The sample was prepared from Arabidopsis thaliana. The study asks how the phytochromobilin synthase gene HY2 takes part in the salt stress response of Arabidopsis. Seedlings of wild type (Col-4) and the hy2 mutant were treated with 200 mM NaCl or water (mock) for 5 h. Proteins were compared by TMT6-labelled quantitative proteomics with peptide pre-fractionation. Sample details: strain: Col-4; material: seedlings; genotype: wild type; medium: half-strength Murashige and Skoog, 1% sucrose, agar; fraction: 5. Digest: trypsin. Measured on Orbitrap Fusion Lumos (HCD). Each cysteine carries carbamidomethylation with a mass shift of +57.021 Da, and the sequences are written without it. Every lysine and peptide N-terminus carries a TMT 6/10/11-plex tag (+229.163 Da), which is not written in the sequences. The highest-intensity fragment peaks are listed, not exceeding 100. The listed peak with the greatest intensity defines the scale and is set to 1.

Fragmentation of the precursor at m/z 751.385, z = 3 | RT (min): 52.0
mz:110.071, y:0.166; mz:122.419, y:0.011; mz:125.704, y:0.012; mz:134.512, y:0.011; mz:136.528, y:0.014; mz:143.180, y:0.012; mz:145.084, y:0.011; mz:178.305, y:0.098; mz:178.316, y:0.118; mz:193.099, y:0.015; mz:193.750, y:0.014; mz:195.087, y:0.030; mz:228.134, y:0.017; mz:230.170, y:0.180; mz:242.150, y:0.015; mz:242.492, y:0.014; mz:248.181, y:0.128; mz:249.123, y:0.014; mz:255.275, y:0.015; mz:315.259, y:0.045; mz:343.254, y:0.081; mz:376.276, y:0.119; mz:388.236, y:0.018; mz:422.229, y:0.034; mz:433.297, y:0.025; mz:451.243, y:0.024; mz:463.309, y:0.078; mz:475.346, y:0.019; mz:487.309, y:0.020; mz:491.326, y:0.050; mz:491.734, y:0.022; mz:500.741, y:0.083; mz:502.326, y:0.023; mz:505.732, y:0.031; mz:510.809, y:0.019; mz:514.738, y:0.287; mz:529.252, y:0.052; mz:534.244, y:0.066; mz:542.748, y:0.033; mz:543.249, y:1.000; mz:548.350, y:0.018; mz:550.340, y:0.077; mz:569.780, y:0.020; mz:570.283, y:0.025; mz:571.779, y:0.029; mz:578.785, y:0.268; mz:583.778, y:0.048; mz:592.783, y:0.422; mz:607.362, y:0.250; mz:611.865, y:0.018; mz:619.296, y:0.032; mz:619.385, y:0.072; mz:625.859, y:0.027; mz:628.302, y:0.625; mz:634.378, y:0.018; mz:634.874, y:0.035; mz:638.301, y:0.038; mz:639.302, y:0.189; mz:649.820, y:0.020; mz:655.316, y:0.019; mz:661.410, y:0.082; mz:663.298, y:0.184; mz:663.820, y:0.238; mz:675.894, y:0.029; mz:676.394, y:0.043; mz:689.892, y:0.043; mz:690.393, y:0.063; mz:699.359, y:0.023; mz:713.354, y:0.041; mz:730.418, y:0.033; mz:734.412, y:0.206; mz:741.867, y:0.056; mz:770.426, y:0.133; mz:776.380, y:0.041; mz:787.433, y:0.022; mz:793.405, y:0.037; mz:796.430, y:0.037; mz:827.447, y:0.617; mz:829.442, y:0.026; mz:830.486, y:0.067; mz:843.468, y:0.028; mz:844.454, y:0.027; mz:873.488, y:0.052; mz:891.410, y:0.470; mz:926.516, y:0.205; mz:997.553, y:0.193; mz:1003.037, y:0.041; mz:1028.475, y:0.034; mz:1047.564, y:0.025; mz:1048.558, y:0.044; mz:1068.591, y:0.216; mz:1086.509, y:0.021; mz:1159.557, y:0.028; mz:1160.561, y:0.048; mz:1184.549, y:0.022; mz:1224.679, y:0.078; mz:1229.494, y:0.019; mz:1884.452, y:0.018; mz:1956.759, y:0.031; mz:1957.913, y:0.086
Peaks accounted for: 376.276: y1 +K | 463.309: y2 +S | 550.340: y3 +S | 607.362: y4 +G | 770.426: y5 +Y | 827.447: y6 +G | 926.516: y7 +V | 997.553: y8 +A | 1068.591: y9 +A | 1224.679: y11 +GV | 663.298: b4 | 776.380: b5 +L | 891.410: b6 +D | 1028.475: b7 +H | 514.738: b7++ | 543.249: b8++ +G | 1184.549: b9 +V | 592.783: b9++ | 628.302: b10++ +A | 663.820: b11++ +A | 713.354: b12++ +V | 741.867: b13++ +G | 505.732: b7-H2O++ | 534.244: b8-H2O++ | 583.778: b9-H2O++ | 619.296: b10-H2O++ | 195.087: internal HG | 228.134: internal GVA | 242.150: internal VAA | 110.071: imm(H) | 230.170: whole tag
Suggested sequence: CGTDLDHGVAAVGYGSSK (0.99)
PTMs: only the fixed ones | Bond coverage: 14 of 17 | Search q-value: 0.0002 | Source protein: Cysteine protease XCP1 (XCP1, O65493) | Protein positions: 291-308 | Species: Arabidopsis thaliana